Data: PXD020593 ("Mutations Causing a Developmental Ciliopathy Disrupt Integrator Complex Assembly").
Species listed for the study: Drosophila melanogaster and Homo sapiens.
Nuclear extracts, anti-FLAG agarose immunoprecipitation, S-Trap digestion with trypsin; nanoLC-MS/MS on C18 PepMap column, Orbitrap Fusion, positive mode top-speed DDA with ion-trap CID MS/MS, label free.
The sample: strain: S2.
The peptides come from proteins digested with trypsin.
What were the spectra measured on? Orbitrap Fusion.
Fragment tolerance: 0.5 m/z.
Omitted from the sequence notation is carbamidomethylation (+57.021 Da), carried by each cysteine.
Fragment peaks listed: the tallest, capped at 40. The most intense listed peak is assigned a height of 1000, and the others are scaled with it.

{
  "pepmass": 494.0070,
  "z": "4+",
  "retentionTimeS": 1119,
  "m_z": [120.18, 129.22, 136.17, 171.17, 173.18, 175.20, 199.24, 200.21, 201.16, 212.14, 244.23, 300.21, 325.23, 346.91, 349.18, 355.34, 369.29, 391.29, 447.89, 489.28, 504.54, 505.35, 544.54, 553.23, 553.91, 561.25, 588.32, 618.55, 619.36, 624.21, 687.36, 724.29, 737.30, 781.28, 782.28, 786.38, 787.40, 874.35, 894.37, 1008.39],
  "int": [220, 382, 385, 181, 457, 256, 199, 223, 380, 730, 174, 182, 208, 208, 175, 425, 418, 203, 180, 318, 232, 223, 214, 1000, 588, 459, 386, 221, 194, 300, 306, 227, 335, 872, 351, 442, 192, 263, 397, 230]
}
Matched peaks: 175.20 -> y1 +R, 561.25 -> y5, 724.29 -> y6 +Y, 781.28 -> y7 +G, 391.29 -> y7²⁺, 894.37 -> y8 +I, 447.89 -> y8²⁺, 1008.39 -> y9 +N, 504.54 -> y9²⁺, 553.23 -> y10²⁺ +P, 618.55 -> y11²⁺ +M, 624.21 -> b5, 737.30 -> b6 +L, 369.29 -> b6²⁺ or y10³⁺, 136.17 -> Y immonium, 782.28 -> y7+i
Peptide call: FKGQYLMPNIGYGSNKR (very strong, 99%)
Mods: none
Monoisotopic mass: 1971.9989 Da
Stretches of unproven order: F1-Y5, G13-K16